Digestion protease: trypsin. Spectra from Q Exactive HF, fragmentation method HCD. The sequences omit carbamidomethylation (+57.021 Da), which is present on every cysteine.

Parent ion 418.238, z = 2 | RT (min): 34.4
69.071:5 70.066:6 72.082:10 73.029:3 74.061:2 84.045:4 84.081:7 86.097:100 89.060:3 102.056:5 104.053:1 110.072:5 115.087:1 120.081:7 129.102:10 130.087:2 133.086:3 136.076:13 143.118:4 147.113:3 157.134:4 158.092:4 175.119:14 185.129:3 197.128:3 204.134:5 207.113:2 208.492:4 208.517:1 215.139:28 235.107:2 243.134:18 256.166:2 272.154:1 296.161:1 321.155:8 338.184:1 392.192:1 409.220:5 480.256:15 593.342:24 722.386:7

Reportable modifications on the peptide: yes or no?
None.

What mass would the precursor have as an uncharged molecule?
The value is 834.461 Da, the product of (m/z − 1.00728) and 2.

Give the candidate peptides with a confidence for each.
IEIAAYR [confident]

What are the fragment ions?
86.097: imm(L/I), 215.139: a2, 593.342: y5, 243.134: b2, 480.256: y4, 175.119: y1, 136.076: imm(Y), 321.155: y2-NH3, 722.386: y6, 102.056: imm(E), 409.220: y3, 84.045: imm(E-H2O), 158.092: y1-NH3, 157.134: int IA-CO, 185.129: int IA, 235.107: int AY, 256.166: int IAA, 207.113: int AY-CO, 338.184: y2, 392.192: y3-NH3

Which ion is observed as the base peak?
m/z 86.097: imm(L/I), the immonium ion of leucine or isoleucine.

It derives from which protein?
IF rod domain-containing protein (NEFH, A0ABI7ZCU4), residues 394 to 400 (shared; other genes: 3).